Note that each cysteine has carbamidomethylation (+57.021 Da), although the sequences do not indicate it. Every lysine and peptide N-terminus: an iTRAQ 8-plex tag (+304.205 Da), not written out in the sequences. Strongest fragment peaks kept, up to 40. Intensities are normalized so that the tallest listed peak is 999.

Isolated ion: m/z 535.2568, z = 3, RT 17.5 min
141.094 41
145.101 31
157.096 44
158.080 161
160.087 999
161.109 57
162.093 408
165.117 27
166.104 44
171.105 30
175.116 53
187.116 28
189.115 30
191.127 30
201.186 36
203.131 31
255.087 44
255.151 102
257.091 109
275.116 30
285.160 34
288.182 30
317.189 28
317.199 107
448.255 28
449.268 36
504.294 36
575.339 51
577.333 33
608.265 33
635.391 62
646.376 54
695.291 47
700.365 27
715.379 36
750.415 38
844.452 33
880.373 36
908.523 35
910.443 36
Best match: GSQFGQSCCLR
Certainty: 0.90
Alternative assignments: none
Modifications: only the fixed ones | Calculated mass: 1602.7550 Da | Bond coverage: 6 of 10 | Source protein: Bifunctional glutamate/proline--tRNA ligase (Eprs1, Q8CGC7) | Position in protein: 329-339 | Organism: Mus musculus
Annotation:
y1: 175.12
b2: 449.27
b3: 577.33
y4: 608.27
y5: 695.29
y7: 880.37

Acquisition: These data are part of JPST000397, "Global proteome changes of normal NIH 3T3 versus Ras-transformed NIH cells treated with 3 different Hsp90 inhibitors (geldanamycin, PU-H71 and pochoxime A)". The sample originates from Mus musculus. Sample conditions: material: cultured fibroblast cells; time: 24 h treatment; medium: DMEM with 10% fetal bovine serum; mixed in run: normal NIH-3T3 and Ras-transformed NIH-3T3 cells treated with vehicle (DMSO), geldanamycin, PU-H71 or pochoxime A. The digestion used trypsin. The experiment used TripleTOF 5600 as its mass spectrometer.